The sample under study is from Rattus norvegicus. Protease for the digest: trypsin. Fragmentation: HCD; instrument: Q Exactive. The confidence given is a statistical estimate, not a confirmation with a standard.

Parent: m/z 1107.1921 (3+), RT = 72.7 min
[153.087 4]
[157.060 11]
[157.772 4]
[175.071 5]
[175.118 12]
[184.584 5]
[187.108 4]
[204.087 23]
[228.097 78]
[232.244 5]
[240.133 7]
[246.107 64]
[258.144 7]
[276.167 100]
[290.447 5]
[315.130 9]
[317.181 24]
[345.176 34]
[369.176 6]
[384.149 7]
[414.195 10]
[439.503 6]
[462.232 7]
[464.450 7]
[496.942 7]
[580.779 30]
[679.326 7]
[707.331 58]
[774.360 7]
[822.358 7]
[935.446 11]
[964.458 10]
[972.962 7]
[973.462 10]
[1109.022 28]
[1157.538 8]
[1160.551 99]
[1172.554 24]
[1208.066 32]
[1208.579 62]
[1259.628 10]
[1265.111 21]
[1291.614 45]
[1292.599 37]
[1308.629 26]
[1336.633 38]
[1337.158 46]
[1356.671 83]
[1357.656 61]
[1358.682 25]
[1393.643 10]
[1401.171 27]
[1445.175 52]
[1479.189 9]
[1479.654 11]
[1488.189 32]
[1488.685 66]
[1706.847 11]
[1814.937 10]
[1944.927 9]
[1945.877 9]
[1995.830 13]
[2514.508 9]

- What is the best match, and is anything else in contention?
  SSAVSSEGSLAENGVMAEEKPVPQLN[Deamidated]GSTADTR
Probability correct: 0.99

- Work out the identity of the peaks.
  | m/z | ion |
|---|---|
| 157.060 | b(2)-H2O |
| 175.071 | b(2) |
| 175.118 | y(1) |
| 187.108 | internal-VS |
| 228.097 | b(3)-H2O |
| 240.133 | internal-EK-H2O |
| 246.107 | b(3) |
| 258.144 | internal-EK |
| 276.167 | y(2) |
| 315.130 | internal-AEN |
| 317.181 | a(4) |
| 345.176 | b(4) |
| 414.195 | b(5)-H2O |
| 462.232 | y(4) |
| 580.779 | y(11)++ |
| 707.331 | y(7) |
| 822.358 | y(8) |
| 935.446 | y(9) |
| 964.458 | y(18)-NH3++ |
| 972.962 | y(18)++ |
| 973.462 | y(18)++ isotope |
| 1160.551 | y(11) |
| 1172.554 | y(22)++ |
| 1208.066 | y(23)++ |
| 1259.628 | y(12) |
| 1336.633 | y(26)++ |
| 1356.671 | y(13) |
| 1401.171 | y(27)++ |
| 1479.189 | y(29)-H2O++ |
| 1488.189 | y(29)++ |
| 1488.685 | y(29)++ isotope |
| 1944.927 | y(18) |
| 1945.877 | b(20)-H2O |

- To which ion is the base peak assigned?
  It is y(2) at m/z 276.167: the last 2 residues (TR), charge 1+.